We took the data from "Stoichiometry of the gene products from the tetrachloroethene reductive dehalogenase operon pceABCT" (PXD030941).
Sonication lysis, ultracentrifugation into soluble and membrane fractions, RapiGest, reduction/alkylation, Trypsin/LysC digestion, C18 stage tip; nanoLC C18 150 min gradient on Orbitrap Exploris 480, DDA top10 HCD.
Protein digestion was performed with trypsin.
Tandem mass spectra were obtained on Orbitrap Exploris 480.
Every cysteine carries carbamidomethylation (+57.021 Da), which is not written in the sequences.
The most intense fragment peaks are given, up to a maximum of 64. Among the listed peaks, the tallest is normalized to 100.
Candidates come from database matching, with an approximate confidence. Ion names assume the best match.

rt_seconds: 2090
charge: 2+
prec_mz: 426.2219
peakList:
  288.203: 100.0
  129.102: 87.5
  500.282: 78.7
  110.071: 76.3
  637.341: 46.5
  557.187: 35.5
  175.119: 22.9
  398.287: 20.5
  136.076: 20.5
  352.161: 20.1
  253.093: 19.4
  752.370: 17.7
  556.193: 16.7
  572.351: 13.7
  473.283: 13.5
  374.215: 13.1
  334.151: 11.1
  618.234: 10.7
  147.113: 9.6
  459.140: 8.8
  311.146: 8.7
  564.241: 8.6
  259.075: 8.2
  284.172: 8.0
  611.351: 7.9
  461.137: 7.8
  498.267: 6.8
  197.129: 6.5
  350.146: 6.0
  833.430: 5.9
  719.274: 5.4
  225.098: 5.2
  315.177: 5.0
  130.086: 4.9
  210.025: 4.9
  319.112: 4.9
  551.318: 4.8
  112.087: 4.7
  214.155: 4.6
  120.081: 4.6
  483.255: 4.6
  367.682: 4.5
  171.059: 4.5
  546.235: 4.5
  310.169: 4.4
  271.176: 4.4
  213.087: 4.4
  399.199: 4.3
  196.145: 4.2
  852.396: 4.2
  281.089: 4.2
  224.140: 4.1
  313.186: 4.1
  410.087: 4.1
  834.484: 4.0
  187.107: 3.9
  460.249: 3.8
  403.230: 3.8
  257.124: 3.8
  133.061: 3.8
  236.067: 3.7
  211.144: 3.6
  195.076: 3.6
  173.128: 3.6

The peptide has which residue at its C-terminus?
Arginine, R.

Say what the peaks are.
175.12 (y1 +R); 288.20 (y2 +I); 403.23 (y3 +D); 500.28 (y4 +P); 637.34 (y5 +H); 752.37 (y6 +D); 352.16 (b3 +VDH); 564.24 (b5 +PD); 271.18 (y2-NH3); 483.26 (y4-NH3); 310.17 (y5-H2O^2+); 367.68 (y6-H2O^2+); 334.15 (b3-H2O); 546.24 (b5-H2O); 187.11 (a2); 213.09 (internal PD); 225.10 (internal DH-CO); 253.09 (internal DH); 350.15 (internal DHP); 110.07 (imm H); 112.09 (imm R-NH3)

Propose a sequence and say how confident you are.
VDHPDIR [0.99]